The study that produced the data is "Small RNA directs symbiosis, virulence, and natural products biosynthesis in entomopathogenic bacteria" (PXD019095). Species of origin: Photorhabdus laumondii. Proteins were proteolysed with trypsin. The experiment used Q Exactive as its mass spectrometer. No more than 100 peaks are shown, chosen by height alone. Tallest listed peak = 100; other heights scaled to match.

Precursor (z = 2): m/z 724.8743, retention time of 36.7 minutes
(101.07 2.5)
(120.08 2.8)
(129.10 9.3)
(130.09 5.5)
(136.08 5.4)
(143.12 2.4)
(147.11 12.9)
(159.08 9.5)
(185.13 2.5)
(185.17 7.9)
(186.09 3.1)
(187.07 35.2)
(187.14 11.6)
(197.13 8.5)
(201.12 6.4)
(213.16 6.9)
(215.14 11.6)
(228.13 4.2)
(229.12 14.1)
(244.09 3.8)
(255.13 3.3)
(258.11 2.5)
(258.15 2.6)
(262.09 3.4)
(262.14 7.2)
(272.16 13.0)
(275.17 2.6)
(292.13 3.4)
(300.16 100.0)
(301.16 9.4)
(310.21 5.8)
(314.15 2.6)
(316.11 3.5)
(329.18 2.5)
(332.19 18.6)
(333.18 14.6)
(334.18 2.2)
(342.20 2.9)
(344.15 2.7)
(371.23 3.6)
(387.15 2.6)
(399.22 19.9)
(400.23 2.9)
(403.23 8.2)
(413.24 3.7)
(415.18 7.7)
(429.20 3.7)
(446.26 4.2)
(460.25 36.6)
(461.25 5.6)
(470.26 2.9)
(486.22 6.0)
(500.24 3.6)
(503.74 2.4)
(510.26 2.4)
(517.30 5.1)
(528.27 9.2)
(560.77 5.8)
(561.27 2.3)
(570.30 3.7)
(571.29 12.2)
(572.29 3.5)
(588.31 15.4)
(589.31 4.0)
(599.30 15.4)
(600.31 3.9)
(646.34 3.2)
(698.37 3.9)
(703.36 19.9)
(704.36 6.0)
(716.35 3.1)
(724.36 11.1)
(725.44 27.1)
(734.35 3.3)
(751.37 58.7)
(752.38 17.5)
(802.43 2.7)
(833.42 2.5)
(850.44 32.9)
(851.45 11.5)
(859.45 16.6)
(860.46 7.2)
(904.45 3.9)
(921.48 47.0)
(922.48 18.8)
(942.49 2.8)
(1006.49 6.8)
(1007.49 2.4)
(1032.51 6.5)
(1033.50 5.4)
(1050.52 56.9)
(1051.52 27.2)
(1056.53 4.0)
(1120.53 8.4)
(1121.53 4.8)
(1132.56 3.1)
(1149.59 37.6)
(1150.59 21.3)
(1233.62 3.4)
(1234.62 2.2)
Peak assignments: 101.07 is imm. Q | 129.10 is y(1)-H2O | 130.09 is y(1)-NH3 | 136.08 is imm. Y | 147.11 is y(1) | 159.08 is a(2) | 185.13 is int. AI | 185.17 is int. IV-CO | 186.09 is int. QG | 187.07 is b(2) | 201.12 is int. VE-CO | 213.16 is int. IV | 229.12 is int. VE | 258.15 is y(2)-NH3 | 272.16 is a(3) | 275.17 is y(2) | 292.13 is int. YQ | 300.16 is b(3) | 301.16 is b(3) M+1 | 314.15 is int. QGAG | 332.19 is y(3) | 334.18 is int. AVY | 342.20 is int. IVE | 371.23 is a(4) | 399.22 is b(4) | 400.23 is b(4) M+1 | 403.23 is y(4) | 413.24 is int. AIVE | 460.25 is y(5) | 461.25 is y(5) M+1 | 510.26 is b(5)-H2O | 528.27 is b(5) | 571.29 is y(6)-NH3 | 572.29 is y(6)-NH3 M+1 | 588.31 is y(6) | 589.31 is y(6) M+1 | 599.30 is b(6) | 600.31 is b(6) M+1 | 698.37 is b(7) | 734.35 is y(7)-NH3 | 751.37 is y(7) | 752.38 is y(7) M+1 | 833.42 is y(8)-NH3 | 850.44 is y(8) | 851.45 is y(8) M+1 | 904.45 is y(9)-NH3 | 921.48 is y(9) | 922.48 is y(9) M+1 | 1032.51 is y(10)-H2O | 1033.50 is y(10)-H2O M+1 | 1050.52 is y(10) | 1051.52 is y(10) M+1 | 1132.56 is y(11)-NH3 | 1149.59 is y(11) | 1150.59 is y(11) M+1
Best hit: DAIVEAVYQGAGQK (prob. 0.99)
PTMs: none
Theoretical neutral mass: 1447.7307 Da
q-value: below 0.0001
From protein: ABC transporter substrate-binding protein (GPY51_08030, A0A6L9JHH2)
Protein positions: 320-333
Organism: Photorhabdus laumondii
Order taken from the database: D1-A2